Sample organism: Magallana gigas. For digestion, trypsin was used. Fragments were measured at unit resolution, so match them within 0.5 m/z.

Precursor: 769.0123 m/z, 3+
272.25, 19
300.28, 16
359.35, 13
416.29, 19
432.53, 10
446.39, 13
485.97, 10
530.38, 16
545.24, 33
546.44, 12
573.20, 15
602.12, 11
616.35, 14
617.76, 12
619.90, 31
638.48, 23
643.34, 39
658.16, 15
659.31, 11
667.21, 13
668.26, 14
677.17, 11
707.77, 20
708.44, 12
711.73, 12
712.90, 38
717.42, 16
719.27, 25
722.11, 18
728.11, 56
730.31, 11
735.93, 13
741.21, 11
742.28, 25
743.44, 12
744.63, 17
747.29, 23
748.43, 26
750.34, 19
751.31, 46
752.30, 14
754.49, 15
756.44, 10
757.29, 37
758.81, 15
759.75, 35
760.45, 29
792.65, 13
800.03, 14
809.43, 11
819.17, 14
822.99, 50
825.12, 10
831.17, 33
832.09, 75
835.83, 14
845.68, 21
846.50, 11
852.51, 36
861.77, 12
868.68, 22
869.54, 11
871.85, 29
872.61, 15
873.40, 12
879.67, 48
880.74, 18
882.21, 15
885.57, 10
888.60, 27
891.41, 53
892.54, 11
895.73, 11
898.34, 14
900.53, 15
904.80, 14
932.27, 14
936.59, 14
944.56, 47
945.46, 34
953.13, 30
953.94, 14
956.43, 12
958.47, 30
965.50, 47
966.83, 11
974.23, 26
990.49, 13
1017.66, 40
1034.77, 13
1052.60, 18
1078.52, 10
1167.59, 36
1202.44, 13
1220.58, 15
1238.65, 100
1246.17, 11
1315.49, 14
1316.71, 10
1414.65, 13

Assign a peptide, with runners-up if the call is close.
GEDDIISDGDNALVC[Propionamide]TAEGSPR
Match confidence: 90%

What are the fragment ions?
mz,ion
272.25,y2
359.35,y3 or y7²⁺
416.29,y4
446.39,y8²⁺
545.24,y5
546.44,y5 M+1
602.12,b12²⁺
616.35,y6
643.34,b6
707.77,b14²⁺
717.42,y7
730.31,b7
832.09,y16²⁺
845.68,b16²⁺
888.60,y17²⁺
891.41,y8
892.54,y8 M+1
974.23,b19²⁺
990.49,y9
1017.66,b20²⁺
1202.44,b12
1315.49,b13
1414.65,b14

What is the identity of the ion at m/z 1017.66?
m/z 1017.66 is assigned as b20²⁺, that is, the first 20 residues (GEDDIISDGDNALVCTAEGS), charge 2+.

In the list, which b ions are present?
b6, b7, b12, b13, b14, b16, b19 and b20.

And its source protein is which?
ATP-dependent (S)-NAD(P)H-hydrate dehydratase (A0A8W8LG65), residues 233 to 254.

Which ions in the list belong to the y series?
y2, y4, y5, y6, y7, y8, y9, y16 and y17.